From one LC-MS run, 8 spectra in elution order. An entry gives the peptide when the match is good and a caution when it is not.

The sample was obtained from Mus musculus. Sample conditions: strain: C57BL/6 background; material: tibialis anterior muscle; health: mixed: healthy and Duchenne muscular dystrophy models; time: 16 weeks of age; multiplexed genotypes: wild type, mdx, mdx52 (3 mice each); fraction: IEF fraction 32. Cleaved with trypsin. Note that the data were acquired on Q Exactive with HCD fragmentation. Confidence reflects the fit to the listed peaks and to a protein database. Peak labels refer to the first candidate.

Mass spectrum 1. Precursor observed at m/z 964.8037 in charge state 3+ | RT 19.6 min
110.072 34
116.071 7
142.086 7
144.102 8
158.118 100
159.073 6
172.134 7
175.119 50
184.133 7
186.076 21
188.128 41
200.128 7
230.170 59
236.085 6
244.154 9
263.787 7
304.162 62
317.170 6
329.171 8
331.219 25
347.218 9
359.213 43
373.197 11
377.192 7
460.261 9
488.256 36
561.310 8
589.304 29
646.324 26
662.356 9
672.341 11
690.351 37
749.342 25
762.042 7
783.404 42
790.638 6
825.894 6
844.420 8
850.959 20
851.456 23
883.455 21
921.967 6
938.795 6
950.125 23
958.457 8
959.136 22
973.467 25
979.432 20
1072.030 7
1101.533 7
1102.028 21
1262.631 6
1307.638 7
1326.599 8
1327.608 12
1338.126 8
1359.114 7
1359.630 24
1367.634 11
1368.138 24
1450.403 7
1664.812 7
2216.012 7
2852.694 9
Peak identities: 175.12 y1 +R, 304.16 y2 +E, 749.34 y7, 979.43 y9 +TE, 783.40 y13²⁺, 1101.53 y19²⁺, 359.21 b1 +(tmt)-E, 488.26 b2 +E, 589.30 b3 +T, 690.35 b4 +T, 844.42 b6 +PG, 973.47 b7 +E, 1326.60 b10 +HTD, 1072.03 b16²⁺, 672.34 b4-H2O, 331.22 a1, 460.26 a2, 561.31 a3, 662.36 a4, 958.46 prec-H2O³⁺, 110.07 immonium H, 230.17 intact tag, 1102.03 y19²⁺ M+1, 1327.61 b10 M+1
Putative peptide: (tmt)-EETTPGEHTDTGK(tmt)ATEGTASEER picked at isotope +1 (high)

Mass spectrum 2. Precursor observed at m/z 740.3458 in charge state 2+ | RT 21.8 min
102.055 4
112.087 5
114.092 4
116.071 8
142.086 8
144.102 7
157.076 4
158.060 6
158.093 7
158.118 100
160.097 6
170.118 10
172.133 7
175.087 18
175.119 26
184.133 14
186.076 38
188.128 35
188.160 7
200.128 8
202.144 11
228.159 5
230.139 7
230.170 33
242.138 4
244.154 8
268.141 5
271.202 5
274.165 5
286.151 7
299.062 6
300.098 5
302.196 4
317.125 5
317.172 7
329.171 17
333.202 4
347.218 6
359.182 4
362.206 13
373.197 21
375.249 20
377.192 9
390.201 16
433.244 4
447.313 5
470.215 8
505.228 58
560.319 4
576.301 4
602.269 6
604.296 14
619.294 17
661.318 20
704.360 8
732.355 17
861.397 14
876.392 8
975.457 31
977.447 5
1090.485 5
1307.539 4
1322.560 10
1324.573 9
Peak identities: 175.12 y1 +R, 619.29 y4 +NW(ox)Q, 876.39 y7 +GAE, 1090.49 y9 +DV, 390.20 b1 +(tmt)-C(cam), 505.23 b2 +D, 604.30 b3 +V, 661.32 b4 +G, 732.36 b5 +A, 861.40 b6 +E, 158.09 y1-NH3, 286.15 y2-NH3, 602.27 y4-NH3, 362.21 a1, 576.30 a3, 704.36 a5, 102.06 immonium E, 112.09 immonium R-NH3, 230.17 intact tag
Putative peptide: (tmt)-C(cam)DVGAENW(ox)QR (medium)

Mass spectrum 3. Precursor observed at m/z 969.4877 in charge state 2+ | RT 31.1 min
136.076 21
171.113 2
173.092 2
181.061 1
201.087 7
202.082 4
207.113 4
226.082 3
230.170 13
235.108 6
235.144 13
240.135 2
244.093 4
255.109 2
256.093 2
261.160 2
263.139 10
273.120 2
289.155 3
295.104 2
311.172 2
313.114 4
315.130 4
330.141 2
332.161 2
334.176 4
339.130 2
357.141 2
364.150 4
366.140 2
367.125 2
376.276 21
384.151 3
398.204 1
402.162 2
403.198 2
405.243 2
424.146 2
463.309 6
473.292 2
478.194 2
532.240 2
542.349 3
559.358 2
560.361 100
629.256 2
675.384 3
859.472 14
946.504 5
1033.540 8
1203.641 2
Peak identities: 376.28 y1 +K(tmt), 463.31 y2 +S, 560.36 y3 +P, 675.38 y4 +D, 859.47 y6 +PS, 946.50 y7 +S, 1033.54 y8 +S, 1203.64 y10 +GL, 263.14 b2 +VY, 334.18 b3 +A, 542.35 y3-H2O, 235.14 a2, 171.11 int. GL, 173.09 int. AE-CO, 201.09 int. AE, 202.08 int. NS, 207.11 int. YA-CO, 226.08 int. EN-H2O, 235.11 int. YA, 244.09 int. EN, 255.11 int. NSA-H2O, 273.12 int. NSA, 315.13 int. AEN, 330.14 int. NSAG, 364.15 int. YAE, 402.16 int. AENS, 478.19 int. YAEN, 136.08 immonium Y, 230.17 intact tag
Putative peptide: VYAENSAGLSSPSDPSK(tmt) (high)

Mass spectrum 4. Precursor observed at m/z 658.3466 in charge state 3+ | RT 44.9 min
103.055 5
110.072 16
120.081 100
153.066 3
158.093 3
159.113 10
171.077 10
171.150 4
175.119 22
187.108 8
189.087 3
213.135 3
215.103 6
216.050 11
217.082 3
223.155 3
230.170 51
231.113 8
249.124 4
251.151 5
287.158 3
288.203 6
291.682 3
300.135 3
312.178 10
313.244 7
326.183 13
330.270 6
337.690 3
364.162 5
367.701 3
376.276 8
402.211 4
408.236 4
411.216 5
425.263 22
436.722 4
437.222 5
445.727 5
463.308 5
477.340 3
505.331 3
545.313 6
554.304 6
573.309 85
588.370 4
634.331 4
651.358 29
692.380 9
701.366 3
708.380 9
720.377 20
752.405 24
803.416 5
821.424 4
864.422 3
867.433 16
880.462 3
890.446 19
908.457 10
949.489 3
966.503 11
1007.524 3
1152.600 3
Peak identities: 175.12 y1 +R, 288.20 y2 +L, 425.26 y3 +H, 213.14 y3²⁺, 554.30 y4 +E, 651.36 y5 +P, 326.18 y5²⁺, 752.41 y6 +T, 867.43 y7 +D, 966.50 y8 +V, 1152.60 y10 +SV, 573.31 b2 +(tmt)-DK(succ), 287.16 b2²⁺, 720.38 b3 +F, 821.42 b4 +T, 411.22 b4²⁺, 908.46 b5 +S, 1007.52 b6 +V, 158.09 y1-NH3, 408.24 y3-NH3, 634.33 y5-NH3, 367.70 y6-H2O²⁺, 803.42 b4-H2O, 402.21 b4-H2O²⁺, 890.45 b5-H2O, 445.73 b5-H2O²⁺, 701.37 b10-H2O²⁺, 545.31 a2, 692.38 a3, 880.46 a5, 159.11 int. SV-CO, 171.08 int. TS-H2O, 187.11 int. SV, 189.09 int. TS, 215.10 int. VD, 217.08 int. DT, 223.16 int. HL-CO, 231.11 int. FT-H2O, 249.12 int. FT, 251.15 int. HL, 364.16 int. PEH, 110.07 immonium H, 120.08 immonium F, 230.17 intact tag
Putative peptide: (tmt)-DK(succ)FTSVVDTPEHLR (fairly high)

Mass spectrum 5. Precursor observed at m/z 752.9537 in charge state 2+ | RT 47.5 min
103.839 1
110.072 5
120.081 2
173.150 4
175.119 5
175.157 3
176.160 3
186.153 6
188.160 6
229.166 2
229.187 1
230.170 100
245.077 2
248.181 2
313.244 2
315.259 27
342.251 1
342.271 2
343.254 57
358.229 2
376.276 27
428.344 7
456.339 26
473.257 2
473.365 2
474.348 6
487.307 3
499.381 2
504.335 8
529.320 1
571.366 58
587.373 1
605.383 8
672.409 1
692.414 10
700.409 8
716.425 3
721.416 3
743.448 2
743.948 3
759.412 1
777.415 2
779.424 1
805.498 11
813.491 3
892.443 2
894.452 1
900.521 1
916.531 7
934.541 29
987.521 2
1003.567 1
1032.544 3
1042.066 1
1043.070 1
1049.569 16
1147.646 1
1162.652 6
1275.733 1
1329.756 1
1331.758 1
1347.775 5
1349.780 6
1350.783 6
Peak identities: 376.28 y1 +K(tmt), 504.34 y2 +Q, 605.38 y3 +T, 692.41 y4 +S, 805.50 y5 +L, 934.54 y6 +E, 1049.57 y7 +N(deam), 1162.65 y8 +I, 343.25 b1 +(tmt)-L, 456.34 b2 +I, 571.37 b3 +N(deam), 700.41 b4 +E, 813.49 b5 +L, 900.52 b6 +S, 487.31 y2-NH3, 587.37 y3-H2O, 916.53 y6-H2O, 1032.54 y7-NH3, 315.26 a1, 428.34 a2, 672.41 a4, 743.95 prec-H2O²⁺, 245.08 int. N(deam)E, 230.17 intact tag
Putative peptide: (tmt)-LIN(deam)ELSTQK(tmt) (high)

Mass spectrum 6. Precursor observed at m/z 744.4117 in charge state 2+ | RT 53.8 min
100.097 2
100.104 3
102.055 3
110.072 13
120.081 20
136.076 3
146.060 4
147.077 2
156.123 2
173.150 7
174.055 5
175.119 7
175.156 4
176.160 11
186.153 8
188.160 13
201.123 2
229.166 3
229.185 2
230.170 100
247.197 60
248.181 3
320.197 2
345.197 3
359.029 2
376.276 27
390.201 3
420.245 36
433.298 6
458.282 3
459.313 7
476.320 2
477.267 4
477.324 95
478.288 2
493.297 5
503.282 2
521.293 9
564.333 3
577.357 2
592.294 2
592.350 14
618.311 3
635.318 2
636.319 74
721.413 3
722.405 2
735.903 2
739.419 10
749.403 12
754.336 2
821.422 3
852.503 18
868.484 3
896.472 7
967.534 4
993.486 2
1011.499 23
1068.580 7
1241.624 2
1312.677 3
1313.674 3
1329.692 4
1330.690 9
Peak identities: 376.28 y1 +K(tmt), 477.32 y2 +T, 592.35 y3 +D, 739.42 y4 +F, 852.50 y5 +L, 967.53 y6 +D, 1068.58 y7 +T, 420.25 b1 +(tmt)-W(kyn), 521.29 b2 +T, 636.32 b3 +D, 749.40 b4 +L, 896.47 b5 +F, 1011.50 b6 +D, 459.31 y2-H2O, 721.41 y4-H2O, 503.28 b2-H2O, 618.31 b3-H2O, 993.49 b6-H2O, 493.30 a2, 735.90 prec-NH3²⁺, 120.08 immonium F, 230.17 intact tag
Putative peptide: (tmt)-W(kyn)TDLFDTK(tmt) (fairly high)

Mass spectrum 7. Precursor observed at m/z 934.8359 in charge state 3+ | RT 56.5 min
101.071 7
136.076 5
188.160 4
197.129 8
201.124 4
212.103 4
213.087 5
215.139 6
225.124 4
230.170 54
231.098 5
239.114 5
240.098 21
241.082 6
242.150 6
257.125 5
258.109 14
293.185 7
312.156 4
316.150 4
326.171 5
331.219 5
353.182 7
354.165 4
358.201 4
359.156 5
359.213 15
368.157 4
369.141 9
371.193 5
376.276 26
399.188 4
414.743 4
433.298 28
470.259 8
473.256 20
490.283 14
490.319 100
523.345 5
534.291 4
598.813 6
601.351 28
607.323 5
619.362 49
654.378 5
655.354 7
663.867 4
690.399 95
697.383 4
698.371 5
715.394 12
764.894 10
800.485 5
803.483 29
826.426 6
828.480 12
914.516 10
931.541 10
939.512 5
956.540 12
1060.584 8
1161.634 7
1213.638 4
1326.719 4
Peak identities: 376.28 y1 +K(tmt), 433.30 y2 +G, 490.32 y3 +G, 619.36 y4 +E, 690.40 y5 +A, 803.48 y6 +I, 931.54 y7 +Q, 1060.58 y8 +E, 1161.63 y9 +T, 601.35 b3 +ENK(tmt), 715.39 b4 +N, 358.20 b4²⁺, 828.48 b5 +L, 414.74 b5²⁺, 956.54 b6 +Q, 1213.64 b8 +QE, 607.32 b8²⁺, 1326.72 b9 +I, 663.87 b9²⁺, 764.89 b11²⁺ +SD, 914.52 y7-NH3, 697.38 b4-H2O, 698.37 b4-NH3, 939.51 b6-NH3, 470.26 b6-NH3²⁺, 534.29 b7-NH3²⁺, 598.81 b8-NH3²⁺, 655.35 b9-NH3²⁺, 800.49 a5, 197.13 int. LT-H2O, 201.12 int. IS, 213.09 int. TE-H2O, 215.14 int. LT, 231.10 int. TE, 240.10 int. QE-H2O, 242.15 int. LQ, 257.13 int. QQ, 258.11 int. QE, 316.15 int. ISD, 353.18 int. QEI-H2O, 359.16 int. TEQ, 371.19 int. QEI, 101.07 immonium Q, 230.17 intact tag
Putative peptide: ENK(tmt)NLQQEISDLTEQIAEGGK(tmt) (high)

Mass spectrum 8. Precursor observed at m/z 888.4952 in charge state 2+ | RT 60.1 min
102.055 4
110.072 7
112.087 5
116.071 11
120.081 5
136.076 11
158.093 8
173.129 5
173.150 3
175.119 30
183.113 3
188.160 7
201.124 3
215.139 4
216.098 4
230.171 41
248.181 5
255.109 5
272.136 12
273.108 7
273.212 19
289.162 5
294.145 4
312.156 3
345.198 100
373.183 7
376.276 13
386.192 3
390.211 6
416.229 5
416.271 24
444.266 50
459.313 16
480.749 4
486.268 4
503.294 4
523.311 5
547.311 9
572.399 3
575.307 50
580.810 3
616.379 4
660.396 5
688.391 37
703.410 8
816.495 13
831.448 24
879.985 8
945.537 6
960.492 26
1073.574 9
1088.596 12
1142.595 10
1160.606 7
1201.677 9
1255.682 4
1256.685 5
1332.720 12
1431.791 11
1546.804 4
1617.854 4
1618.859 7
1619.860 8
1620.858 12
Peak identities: 175.12 y1 +R, 289.16 y2 +N, 390.21 y3 +T, 503.29 y4 +L, 616.38 y5 +L, 703.41 y6 +S, 816.50 y7 +L, 945.54 y8 +E, 1088.60 y9 +E(me), 1201.68 y10 +L, 1332.72 y11 +M, 1431.79 y12 +V, 345.20 b1 +(tmt)-D, 444.27 b2 +V, 575.31 b3 +M, 688.39 b4 +L, 831.45 b5 +E(me), 960.49 b6 +E, 1073.57 b7 +L, 1160.61 b8 +S, 158.09 y1-NH3, 272.14 y2-NH3, 373.18 y3-NH3, 486.27 y4-NH3, 1142.60 b8-H2O, 1255.68 b9-H2O, 416.27 a2, 547.31 a3, 660.40 a4, 879.99 prec-NH3²⁺, 173.13 int. LS-CO, 183.11 int. LS-H2O, 201.12 int. LS, 215.14 int. LT, 216.10 int. TN, 273.11 int. E(me)E, 386.19 int. LE(me)E, 102.06 immonium E, 112.09 immonium R-NH3, 230.17 intact tag, 1256.69 b9-H2O M+1
Putative peptide: (tmt)-DVMLE(me)ELSLLTNR (fairly high)